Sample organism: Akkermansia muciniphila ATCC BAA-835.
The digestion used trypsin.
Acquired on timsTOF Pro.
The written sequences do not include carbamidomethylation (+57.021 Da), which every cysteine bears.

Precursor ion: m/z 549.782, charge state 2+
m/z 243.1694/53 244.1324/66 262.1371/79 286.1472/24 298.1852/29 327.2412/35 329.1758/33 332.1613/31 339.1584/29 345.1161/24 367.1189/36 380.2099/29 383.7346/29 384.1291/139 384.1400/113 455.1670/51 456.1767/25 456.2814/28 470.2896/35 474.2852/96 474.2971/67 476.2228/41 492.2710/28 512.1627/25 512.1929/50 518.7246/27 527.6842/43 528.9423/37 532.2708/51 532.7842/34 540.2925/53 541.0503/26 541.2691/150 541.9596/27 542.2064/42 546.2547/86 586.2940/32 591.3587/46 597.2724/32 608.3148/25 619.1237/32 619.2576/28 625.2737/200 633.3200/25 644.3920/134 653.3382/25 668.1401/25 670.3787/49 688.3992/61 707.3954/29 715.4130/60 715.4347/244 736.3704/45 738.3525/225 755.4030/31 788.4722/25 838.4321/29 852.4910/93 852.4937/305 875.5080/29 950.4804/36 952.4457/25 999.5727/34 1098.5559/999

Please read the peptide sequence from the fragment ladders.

At charge 2+, a precursor m/z of 549.782 gives a neutral mass of 1097.549 Da.

The y ladder begins at 19.018 (water plus a proton) and is read from the C-terminus:
y2 262.1371: +243.1193 = tentatively D + K, or G + W, or R + S, order unknown
y4 474.2971: +212.1600 = tentatively L/I + V, order unknown
y6 644.3920: +170.0949 = tentatively A + V, or G + L/I, order unknown
y7 715.4347: +71.0427 = A
y8 852.4937: +137.0590 = H
Interval from the last y ion to the full peptide (MH+): 246.06 = tentatively D + M, order unknown

b series, read from the N-terminus, beginning at a proton (1.007):
b 384.1291: +383.1218 = a gap of unknown composition
b 455.1670: +71.0379 = A
b 512.1929: +57.0259 = G
b 625.2737: +113.0808 = L/I
b 738.3525: +113.0788 = L/I
b 952.4457: +214.0932 = tentatively D + V, order unknown
How far from the last b ion to MH+ minus water? 128.10 = K

b 738.3525 plus y 262.1371 differs from the neutral mass plus two protons by 99.07 = V
b 952.4457 plus y 262.1371 differs from the neutral mass plus two protons by 115.02 = D

These steps get as far as [246.06]HAGLLVDK, leaving the gaps open. Any L could be I.

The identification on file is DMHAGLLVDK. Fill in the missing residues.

246.06: DM, 246.067 by calculation
Total: 1097.554 Da calculated, 1097.549 Da from the precursor.

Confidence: 99%
What each peak is: y2 262.1371, y4 474.2971, y6 644.3920, y7 715.4347, y8 852.4937, y9^2+ 492.2710, b3 384.1291, b4 455.1670, b5 512.1929, b6 625.2737, b7 738.3525, b9 952.4457, y2-H2O 244.1324, y4-H2O 456.2814, precursor-NH3^2+ 541.2691, precursor 1098.5559